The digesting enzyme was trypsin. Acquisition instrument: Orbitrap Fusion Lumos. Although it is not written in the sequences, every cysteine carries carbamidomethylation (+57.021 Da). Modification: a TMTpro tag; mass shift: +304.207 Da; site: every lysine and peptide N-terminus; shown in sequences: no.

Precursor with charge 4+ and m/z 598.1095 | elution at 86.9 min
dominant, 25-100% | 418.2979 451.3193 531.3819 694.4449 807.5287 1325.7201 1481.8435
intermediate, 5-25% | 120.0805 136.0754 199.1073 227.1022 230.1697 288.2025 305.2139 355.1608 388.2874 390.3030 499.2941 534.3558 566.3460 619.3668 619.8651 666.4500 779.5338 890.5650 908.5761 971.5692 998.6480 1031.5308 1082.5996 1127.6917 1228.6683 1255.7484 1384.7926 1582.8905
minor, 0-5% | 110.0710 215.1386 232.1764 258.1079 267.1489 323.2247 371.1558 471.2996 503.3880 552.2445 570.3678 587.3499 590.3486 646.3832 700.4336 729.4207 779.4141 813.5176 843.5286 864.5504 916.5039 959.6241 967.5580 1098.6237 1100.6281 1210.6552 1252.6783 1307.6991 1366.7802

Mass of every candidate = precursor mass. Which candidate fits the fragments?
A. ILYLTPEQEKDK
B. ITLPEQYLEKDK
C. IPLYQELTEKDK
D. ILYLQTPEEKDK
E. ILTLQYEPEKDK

A
The matched b and y ions number 13 for A, 5 for B, 5 for C, 9 for D and 6 for E.

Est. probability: 99%
Labelled peaks: b3 at 694.4449, b2 at 531.3819, y7 at 1481.8435, y1 at 451.3193, b1 at 418.2979, b4 at 807.5287, y5 at 1255.7484, Imm-Y at 136.0754, cleaved tag at 305.2139, y4 at 1127.6917, y6 at 1384.7926, y3 at 998.6480, b5 at 908.5761, y2 at 566.3460, a1 at 390.3030, a3 at 666.4500, int PEQ at 355.1608, int TP at 199.1073, int PE at 227.1022, int PEQEKD at 1031.5308, y5-NH3++ at 619.8651, y5-H2O++ at 619.3668, a4 at 779.5338, y8 at 1582.8905, b5-H2O at 890.5650, y6-H2O at 1366.7802, int PEQEK at 916.5039, int EQ at 258.1079, int LT at 215.1386, a2 at 503.3880